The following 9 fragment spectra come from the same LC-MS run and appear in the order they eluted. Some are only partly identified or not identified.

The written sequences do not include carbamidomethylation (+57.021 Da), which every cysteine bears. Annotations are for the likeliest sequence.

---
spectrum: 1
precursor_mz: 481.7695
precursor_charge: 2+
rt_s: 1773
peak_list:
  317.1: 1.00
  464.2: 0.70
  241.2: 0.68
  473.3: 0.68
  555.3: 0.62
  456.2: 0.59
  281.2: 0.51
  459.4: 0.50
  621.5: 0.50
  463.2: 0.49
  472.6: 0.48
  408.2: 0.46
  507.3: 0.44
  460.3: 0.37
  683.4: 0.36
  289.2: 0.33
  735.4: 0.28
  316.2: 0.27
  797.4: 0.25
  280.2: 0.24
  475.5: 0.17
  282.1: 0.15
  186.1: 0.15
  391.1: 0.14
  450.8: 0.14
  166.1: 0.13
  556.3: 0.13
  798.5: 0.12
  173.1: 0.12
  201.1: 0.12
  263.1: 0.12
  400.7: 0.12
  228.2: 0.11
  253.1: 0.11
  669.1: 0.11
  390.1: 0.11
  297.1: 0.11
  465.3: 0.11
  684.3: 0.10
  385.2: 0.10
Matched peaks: 166.1: y1 +F | 280.2: y2 +N | 408.2: y3 +Q | 507.3: y4 +V | 735.4: y6 +EV | 228.2: b2 +VK | 456.2: b4 +EV | 555.3: b5 +V | 683.4: b6 +Q | 797.4: b7 +N | 263.1: y2-NH3 | 472.6: p-H2O²⁺ | 556.3: b5+i | 684.3: b6+i | 798.5: b7+i
Proposed peptide: VKEVVQNF
Estimated probability: 95%
Could also be: n/a

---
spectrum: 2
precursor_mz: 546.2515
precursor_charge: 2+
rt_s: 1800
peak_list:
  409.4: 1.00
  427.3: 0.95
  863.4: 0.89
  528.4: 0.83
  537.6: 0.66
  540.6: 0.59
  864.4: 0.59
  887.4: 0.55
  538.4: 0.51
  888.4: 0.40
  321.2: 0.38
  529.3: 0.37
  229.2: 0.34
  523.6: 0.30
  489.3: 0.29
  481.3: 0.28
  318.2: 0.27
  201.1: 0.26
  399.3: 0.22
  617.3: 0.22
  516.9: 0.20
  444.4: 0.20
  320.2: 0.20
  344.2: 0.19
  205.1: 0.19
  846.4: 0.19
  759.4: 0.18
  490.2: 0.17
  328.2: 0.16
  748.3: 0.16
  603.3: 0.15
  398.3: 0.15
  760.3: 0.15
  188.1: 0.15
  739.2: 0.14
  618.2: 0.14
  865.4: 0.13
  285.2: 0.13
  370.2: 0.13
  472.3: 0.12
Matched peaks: 205.1: y1 +W | 489.3: y3 +RQ | 617.3: y4 +Q | 748.3: y5 +M | 863.4: y6 +D | 229.2: b2 +VE | 344.2: b3 +D | 603.3: b5 +MQ | 759.4: b6 +R | 887.4: b7 +Q | 444.4: b7²⁺ | 188.1: y1-NH3 | 472.3: y3-NH3 | 846.4: y6-NH3 | 201.1: a2 | 537.6: p-H2O²⁺ | 864.4: y6+i | 888.4: b7+i
Proposed peptide: VEDMQRQW
Estimated probability: 98%
Could also be: n/a

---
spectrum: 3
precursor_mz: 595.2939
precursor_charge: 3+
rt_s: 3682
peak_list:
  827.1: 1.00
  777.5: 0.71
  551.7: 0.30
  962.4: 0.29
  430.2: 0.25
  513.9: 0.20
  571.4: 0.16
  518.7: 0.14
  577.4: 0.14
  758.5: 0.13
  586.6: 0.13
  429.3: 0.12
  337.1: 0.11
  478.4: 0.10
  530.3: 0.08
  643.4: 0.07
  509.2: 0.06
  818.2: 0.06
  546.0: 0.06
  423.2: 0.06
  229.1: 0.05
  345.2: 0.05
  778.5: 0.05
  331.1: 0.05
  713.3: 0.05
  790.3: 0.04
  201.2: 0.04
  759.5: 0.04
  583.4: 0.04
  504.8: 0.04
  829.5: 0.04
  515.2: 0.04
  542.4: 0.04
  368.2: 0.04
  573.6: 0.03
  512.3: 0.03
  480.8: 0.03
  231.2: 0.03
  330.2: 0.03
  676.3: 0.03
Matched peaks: 231.2: y2 +VL | 586.6: y5 +KVQ | 643.4: y6 +G | 758.5: y7 +D | 829.5: y8 +A | 478.4: b9²⁺ | 513.9: b10²⁺ +A | 571.4: b11²⁺ +D | 713.3: b14²⁺ +GKV | 777.5: b15²⁺ +Q | 518.7: b15³⁺ | 827.1: b16²⁺ +V | 551.7: b16³⁺ | 509.2: b5-H2O | 504.8: b10-H2O²⁺ | 759.5: y7+i
Proposed peptide: SAAHCLEDAADGKVQVL
Estimated probability: 90%
Could also be: n/a

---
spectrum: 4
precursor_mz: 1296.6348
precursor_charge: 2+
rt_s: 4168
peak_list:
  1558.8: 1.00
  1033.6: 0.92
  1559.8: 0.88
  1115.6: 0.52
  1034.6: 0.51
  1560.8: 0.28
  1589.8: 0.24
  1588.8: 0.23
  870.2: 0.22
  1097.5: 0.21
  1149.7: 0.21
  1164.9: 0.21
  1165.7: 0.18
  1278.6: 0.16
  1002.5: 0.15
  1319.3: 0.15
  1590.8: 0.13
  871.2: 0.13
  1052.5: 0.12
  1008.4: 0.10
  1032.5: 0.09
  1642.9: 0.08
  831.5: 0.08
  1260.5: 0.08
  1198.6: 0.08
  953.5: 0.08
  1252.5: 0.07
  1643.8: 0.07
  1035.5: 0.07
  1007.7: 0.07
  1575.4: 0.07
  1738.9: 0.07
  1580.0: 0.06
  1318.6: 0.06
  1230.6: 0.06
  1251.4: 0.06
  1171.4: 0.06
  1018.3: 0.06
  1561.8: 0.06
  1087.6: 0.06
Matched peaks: no ion series assigned
Proposed peptide: unknown

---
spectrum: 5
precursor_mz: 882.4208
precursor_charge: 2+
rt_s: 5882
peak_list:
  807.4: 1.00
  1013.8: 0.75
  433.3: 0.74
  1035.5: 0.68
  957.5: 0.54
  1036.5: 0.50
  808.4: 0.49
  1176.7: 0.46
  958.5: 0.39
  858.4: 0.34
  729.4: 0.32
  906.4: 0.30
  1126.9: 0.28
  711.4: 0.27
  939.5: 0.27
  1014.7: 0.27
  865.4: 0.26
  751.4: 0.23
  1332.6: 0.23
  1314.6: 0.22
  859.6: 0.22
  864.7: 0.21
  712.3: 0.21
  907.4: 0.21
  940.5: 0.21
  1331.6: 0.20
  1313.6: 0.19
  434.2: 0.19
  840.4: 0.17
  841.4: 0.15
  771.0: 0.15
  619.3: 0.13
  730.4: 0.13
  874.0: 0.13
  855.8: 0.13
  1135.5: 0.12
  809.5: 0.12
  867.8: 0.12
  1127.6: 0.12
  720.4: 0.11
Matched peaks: 433.3: y4 | 720.4: y7 +ESA | 807.4: y8 +S | 906.4: y9 +V | 1035.5: y10 +E | 729.4: b7 | 858.4: b8 +E | 957.5: b9 +V | 1331.6: b13 | 711.4: b7-H2O | 840.4: b8-H2O | 939.5: b9-H2O | 1313.6: b13-H2O | 1314.6: b13-NH3 | 434.2: y4+i | 730.4: b7+i | 808.4: y8+i | 859.6: b8+i | 907.4: y9+i | 958.5: b9+i | 1036.5: y10+i
Proposed peptide: SVNSELVEVSESAPPGY
Estimated probability: 90%
Could also be: n/a

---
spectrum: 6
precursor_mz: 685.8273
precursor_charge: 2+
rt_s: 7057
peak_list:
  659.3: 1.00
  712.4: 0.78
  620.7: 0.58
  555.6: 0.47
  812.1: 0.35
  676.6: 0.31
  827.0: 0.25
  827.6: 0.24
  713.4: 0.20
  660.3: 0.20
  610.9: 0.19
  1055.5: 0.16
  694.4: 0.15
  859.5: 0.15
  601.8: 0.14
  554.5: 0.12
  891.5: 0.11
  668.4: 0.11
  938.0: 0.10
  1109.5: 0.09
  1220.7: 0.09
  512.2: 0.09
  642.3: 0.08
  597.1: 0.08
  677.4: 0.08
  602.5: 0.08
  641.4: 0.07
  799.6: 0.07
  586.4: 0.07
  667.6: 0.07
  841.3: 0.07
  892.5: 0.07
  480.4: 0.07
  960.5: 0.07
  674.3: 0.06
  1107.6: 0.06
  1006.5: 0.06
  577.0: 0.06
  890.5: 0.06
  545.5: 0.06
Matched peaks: 512.2: y4 | 659.3: y5 +F | 1055.5: y9 | 712.4: b7 | 859.5: b8 +F | 641.4: y5-H2O | 642.3: y5-NH3 | 694.4: b7-H2O | 676.6: p-H2O²⁺ | 660.3: y5+i | 713.4: b7+i
Proposed peptide: TTLPEGIFDTNY
Estimated probability: 90%
Could also be: n/a

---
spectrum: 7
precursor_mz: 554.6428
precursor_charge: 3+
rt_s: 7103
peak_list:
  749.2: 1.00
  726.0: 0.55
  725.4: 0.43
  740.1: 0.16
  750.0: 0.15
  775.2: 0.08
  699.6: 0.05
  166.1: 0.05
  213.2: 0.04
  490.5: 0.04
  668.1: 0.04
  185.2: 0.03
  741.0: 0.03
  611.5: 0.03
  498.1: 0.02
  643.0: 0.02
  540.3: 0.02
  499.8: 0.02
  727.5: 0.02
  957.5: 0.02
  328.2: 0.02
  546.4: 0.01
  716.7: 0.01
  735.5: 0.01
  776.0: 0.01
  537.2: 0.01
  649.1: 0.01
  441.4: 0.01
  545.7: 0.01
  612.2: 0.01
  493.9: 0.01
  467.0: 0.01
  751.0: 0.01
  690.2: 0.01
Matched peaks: 166.1: y1 +F | 498.1: y8²⁺ | 611.5: y10²⁺ +VK | 668.1: y11²⁺ +L | 725.4: y12²⁺ +D | 775.2: y13²⁺ +V | 213.2: b2 +IV | 540.3: b5 +DLV | 699.6: b12²⁺ | 749.2: b13²⁺ +V | 499.8: b13³⁺ | 740.1: b13-H2O²⁺ | 185.2: a2
Proposed peptide: IVDLVKELDRDTVF
Estimated probability: 90%
Could also be: n/a

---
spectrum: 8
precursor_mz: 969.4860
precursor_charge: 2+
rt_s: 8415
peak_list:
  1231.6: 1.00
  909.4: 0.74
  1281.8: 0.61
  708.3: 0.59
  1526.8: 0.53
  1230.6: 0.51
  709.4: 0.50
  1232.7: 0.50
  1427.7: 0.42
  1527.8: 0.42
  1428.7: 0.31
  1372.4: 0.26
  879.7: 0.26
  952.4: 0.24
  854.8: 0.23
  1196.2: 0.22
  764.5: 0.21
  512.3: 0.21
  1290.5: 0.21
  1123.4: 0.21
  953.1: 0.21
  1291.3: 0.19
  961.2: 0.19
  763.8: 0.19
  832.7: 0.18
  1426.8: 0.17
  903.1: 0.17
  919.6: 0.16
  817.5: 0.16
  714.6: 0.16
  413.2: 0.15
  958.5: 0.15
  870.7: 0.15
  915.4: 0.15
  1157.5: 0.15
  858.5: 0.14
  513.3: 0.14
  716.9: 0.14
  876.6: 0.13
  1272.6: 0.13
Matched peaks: 413.2: y4 | 512.3: y5 +V | 708.3: y7 +PV | 1230.6: b11 | 1426.8: b13 +PV
Proposed peptide: (pyro)-QIHLLDINDNAPVVSGSY
Estimated probability: 60%
Could also be: n/a

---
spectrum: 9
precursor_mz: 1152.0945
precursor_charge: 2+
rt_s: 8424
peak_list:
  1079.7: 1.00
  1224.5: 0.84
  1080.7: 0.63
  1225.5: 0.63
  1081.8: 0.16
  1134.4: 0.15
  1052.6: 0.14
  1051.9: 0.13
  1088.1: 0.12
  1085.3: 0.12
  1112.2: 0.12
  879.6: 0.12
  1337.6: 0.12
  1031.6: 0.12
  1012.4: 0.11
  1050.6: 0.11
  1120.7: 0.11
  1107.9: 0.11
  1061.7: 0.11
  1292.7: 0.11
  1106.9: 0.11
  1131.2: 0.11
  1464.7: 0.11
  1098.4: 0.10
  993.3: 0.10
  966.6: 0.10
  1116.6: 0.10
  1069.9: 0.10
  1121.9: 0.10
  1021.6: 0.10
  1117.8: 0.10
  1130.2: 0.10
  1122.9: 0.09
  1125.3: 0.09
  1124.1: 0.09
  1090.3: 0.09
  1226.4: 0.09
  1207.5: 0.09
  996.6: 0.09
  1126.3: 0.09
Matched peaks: 1012.4: y9 | 1224.5: y11 +PD | 1337.6: y12 +I | 966.6: b9 | 1079.7: b10 +I | 1207.5: y11-NH3 | 1061.7: b10-H2O | 1080.7: b10+i | 1225.5: y11+i
Proposed peptide: SLPKLDKIAIPDFGTGAMENW
Estimated probability: 90%
Could also be: n/a

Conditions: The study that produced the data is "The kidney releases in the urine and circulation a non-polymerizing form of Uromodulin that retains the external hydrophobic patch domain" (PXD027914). In terms of species, the sample is from Homo sapiens. Conditions of this sample: method: Orbitrap Fusion Lumos, chymotrypsin digest, CID. The protease here was chymotrypsin. The technique used to fragment the peptides was CID. Fragment masses are of low resolution, good to about 0.5 m/z.